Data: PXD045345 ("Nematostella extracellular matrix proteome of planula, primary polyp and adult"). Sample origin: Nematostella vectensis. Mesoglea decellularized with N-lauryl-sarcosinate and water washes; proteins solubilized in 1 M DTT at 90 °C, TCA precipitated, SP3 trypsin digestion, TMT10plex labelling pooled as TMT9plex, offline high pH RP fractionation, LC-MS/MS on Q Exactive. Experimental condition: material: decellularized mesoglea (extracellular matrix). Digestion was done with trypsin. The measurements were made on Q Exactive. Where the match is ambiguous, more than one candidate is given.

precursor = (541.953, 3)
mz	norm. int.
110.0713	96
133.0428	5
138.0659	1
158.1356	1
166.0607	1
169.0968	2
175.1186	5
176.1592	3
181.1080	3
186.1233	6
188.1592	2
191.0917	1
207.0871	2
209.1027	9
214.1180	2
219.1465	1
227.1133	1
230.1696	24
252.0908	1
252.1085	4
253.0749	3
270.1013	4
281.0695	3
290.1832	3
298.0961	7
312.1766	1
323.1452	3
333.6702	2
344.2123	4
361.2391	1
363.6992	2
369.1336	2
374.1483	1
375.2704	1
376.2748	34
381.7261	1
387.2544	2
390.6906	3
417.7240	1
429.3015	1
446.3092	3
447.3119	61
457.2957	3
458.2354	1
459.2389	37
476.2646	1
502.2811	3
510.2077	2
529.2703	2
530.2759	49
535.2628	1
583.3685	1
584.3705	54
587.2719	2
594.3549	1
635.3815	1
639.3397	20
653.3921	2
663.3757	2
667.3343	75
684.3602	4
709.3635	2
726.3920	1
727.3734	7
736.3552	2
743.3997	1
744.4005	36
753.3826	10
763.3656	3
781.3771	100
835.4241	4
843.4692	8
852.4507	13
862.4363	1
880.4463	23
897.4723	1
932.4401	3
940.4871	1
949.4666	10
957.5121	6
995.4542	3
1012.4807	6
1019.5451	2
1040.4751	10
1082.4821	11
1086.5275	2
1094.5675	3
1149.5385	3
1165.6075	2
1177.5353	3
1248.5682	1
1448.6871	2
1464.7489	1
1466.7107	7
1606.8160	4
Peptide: [TMT6plex]-NDAHNVC[Carbamidomethyl]HAK[TMT6plex] (secure)
PTMs: a TMT 6/10/11-plex tag on the N-terminus, carbamidomethylation on C7 and a TMT 6/10/11-plex tag on K10
Chemical formula: C62[13C]8H112N20[15N]2O20S
Monoisotopic mass: 1622.8353 Da
Protein: Golgi apparatus protein 1 (NEMVEDRAFT_v1g81294, A7RHA9)
Residues: 464-473
Taxon: Nematostella vectensis
Order taken from the database: none
Assignments: 110.0713 -> imm H, 133.0428 -> imm C(cam), 181.1080 -> int(AH-CO), 186.1233 -> int(NV-CO), 209.1027 -> int(AH), 214.1180 -> int(NV), 230.1696 -> cleaved tag, 252.1085 -> int(HN), 270.1013 -> int(C[Carbamidomethyl]H-CO), 298.0961 -> int(C[Carbamidomethyl]H), 323.1452 -> int(AHN), 344.2123 -> b1, 369.1336 -> int(C[Carbamidomethyl]HA), 374.1483 -> int(NVC[Carbamidomethyl]), 376.2748 -> y1, 429.3015 -> y2-H2O, 447.3119 -> y2, 459.2389 -> b2, 502.2811 -> a3, 530.2759 -> b3, 584.3705 -> y3, 639.3397 -> a4, 667.3343 -> b4, 726.3920 -> y4-H2O, 727.3734 -> y4-NH3, 744.4005 -> y4, 753.3826 -> a5, 763.3656 -> b5-H2O, 781.3771 -> b5, 843.4692 -> y5, 852.4507 -> a6, 862.4363 -> b6-H2O, 880.4463 -> b6, 940.4871 -> y6-NH3, 957.5121 -> y6, 1012.4807 -> a7, 1040.4751 -> b7, 1094.5675 -> y7, 1149.5385 -> a8, 1165.6075 -> y8, 1177.5353 -> b8, 1248.5682 -> b9